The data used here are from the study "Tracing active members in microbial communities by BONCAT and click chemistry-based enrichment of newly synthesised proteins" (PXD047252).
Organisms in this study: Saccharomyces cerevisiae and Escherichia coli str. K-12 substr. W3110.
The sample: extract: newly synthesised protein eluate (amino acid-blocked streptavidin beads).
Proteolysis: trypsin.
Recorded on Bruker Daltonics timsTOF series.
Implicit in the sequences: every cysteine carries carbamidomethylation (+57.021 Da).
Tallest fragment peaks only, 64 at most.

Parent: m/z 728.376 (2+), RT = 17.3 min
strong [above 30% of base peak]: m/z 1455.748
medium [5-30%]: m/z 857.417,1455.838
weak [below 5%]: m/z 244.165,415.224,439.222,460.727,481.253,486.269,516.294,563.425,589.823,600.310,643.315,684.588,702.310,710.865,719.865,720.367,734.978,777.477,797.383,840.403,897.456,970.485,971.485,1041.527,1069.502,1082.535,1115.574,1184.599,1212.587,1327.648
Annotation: y2 (244.165), y4 (415.224), y5 (486.269), b6 (600.310), parent-NH3(2+) (719.865), parent-NH3(2+) M+1 (720.367), b8 (857.417), b9 (970.485), b9 M+1 (971.485), b10 (1041.527), a12 (1184.599), b12 (1212.587), parent (1455.748)
Peptide: RGETVGQELAGNPK
Confidence: likely
Observed mass: 1454.737 Da